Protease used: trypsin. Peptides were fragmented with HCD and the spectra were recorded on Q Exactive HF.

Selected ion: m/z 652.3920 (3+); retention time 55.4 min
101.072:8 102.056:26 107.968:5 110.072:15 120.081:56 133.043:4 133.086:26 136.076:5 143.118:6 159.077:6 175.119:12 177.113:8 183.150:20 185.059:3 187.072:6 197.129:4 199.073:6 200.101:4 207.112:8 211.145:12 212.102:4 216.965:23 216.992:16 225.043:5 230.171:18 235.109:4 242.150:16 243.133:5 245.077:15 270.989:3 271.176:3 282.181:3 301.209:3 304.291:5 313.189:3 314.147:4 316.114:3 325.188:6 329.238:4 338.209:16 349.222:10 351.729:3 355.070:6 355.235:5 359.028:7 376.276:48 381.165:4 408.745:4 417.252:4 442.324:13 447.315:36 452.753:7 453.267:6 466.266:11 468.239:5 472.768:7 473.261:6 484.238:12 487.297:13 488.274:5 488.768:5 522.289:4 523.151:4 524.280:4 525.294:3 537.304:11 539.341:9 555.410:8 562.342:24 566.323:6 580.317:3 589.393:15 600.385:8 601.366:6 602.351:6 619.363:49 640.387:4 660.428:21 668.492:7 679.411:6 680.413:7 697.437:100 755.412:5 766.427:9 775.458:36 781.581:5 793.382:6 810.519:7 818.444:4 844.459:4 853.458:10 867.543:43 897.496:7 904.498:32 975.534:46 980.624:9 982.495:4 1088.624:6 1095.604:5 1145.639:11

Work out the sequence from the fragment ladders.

Precursor m/z 652.3920 at 3+ works out to 1954.154 Da neutral mass.

Reading the y ions from the C-terminus, with water plus a proton (19.018) as the start:
y1 175.119: +156.101 = R
y? 487.297: +312.178 = an unassigned stretch
y? 600.385: +113.088 = L/I
y? 697.437: +97.052 = P
y? 810.519: +113.082 = L/I
y? 867.543: +57.024 = G
y? 980.624: +113.081 = L/I
Remainder from the last y ion to MH+: 974.54 = an unassigned stretch

b series, read from the N-terminus, starting from a proton (1.007):
b1 329.238: +328.231 = V with the terminal +229.16
b2 442.324: +113.086 = L/I
b3 589.393: +147.069 = F
b4 660.428: +71.035 = A
b5 775.458: +115.030 = D
b6 904.498: +129.040 = E
b7 975.534: +71.036 = A
b8 1088.624: +113.090 = L/I
b9 1145.639: +57.015 = G

So far the sequence reads [TMT6plex]-VLFADEALGLPL{312.178}R, with masses in place of the unread parts. L = Leu or Ile.

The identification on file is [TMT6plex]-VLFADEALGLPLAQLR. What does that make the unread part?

312.178 = AQL (calculated 312.180)
Its calculated mass is 1954.145 Da, and the precursor gives 1954.154.

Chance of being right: 99%
Peaks accounted for: 175.12 = y1 +R, 487.30 = y4 +AQL, 600.39 = y5 +L, 697.44 = y6 +P, 349.22 = y6^2, 810.52 = y7 +L, 867.54 = y8 +G, 980.62 = y9 +L, 329.24 = b1 +[TMT6plex]-V, 442.32 = b2 +L, 589.39 = b3 +F, 660.43 = b4 +A, 775.46 = b5 +D, 904.50 = b6 +E, 975.53 = b7 +A, 1088.62 = b8 +L, 1145.64 = b9 +G, 271.18 = y2-17, 680.41 = y6-17, 242.15 = internal ALG, 282.18 = internal PLA, 313.19 = internal LAQ, 316.11 = internal ADE, 355.24 = internal ALGL, 101.07 = imm. Q, 102.06 = imm. E, 120.08 = imm. F, 230.17 = intact tag